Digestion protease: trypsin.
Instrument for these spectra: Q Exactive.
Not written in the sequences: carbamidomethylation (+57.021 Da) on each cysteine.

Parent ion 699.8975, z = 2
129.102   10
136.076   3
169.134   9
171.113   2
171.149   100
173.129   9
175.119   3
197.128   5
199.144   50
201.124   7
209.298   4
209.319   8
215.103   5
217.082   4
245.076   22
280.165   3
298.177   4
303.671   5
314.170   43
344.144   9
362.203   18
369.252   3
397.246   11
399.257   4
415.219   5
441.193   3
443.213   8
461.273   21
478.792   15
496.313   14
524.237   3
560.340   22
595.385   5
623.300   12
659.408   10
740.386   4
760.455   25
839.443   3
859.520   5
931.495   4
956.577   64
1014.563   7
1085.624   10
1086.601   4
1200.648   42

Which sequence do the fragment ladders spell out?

The precursor's neutral mass is 1397.780 Da, given m/z 699.8975 and charge 2+.

y fragments, read from the C-terminus, starting with one water and one proton (19.018):
y(n) 362.203: +343.185 = residues not identified by this step
y(n) 461.273: +99.070 = V
y(n) 560.340: +99.067 = V
y(n) 659.408: +99.068 = V
y(n) 760.455: +101.047 = T
y(n) 859.520: +99.065 = V
y(n) 956.577: +97.057 = P
y(n) 1085.624: +129.047 = E
y(n) 1200.648: +115.024 = D
MH+ exceeds the last y ion by 198.14, corresponding to possibly V + V

b series from the N-terminal end, starting value H+ (1.007):
b2 199.144: +198.137 = possibly V + V
b3 314.170: +115.026 = D
b4 443.213: +129.043 = E
b(n) 740.386: +297.173 = residues not identified by this step
b(n) 839.443: +99.057 = V

That gives <198.137>DEPVTVVV<343.185>; these steps do not settle the rest.

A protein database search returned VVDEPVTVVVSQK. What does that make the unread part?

- VV: calculated 198.137, observed 198.137
- SQK: calculated 343.186, observed 343.185
Total: 1397.777 Da calculated, 1397.780 Da from the precursor.

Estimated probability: 99%
Fragment annotation: 129.102 y1-H2O; 169.134 int. PV-CO; 171.149 a2; 173.129 int. VT-CO; 197.128 int. PV; 199.144 b2; 201.124 int. VT; 215.103 int. VD; 217.082 int. DE-CO; 245.076 int. DE; 280.165 int. PVT-H2O; 298.177 int. PVT; 314.170 b3; 344.144 int. VDE; 362.203 y3; 397.246 int. PVTV; 399.257 int. VTVV; 415.219 a4; 443.213 b4; 461.273 y4; 478.792 y9(2+); 496.313 int. PVTVV; 560.340 y5; 595.385 int. PVTVVV; 659.408 y6; 740.386 b7; 760.455 y7; 839.443 b8; 859.520 y8; 956.577 y9; 1085.624 y10; 1200.648 y11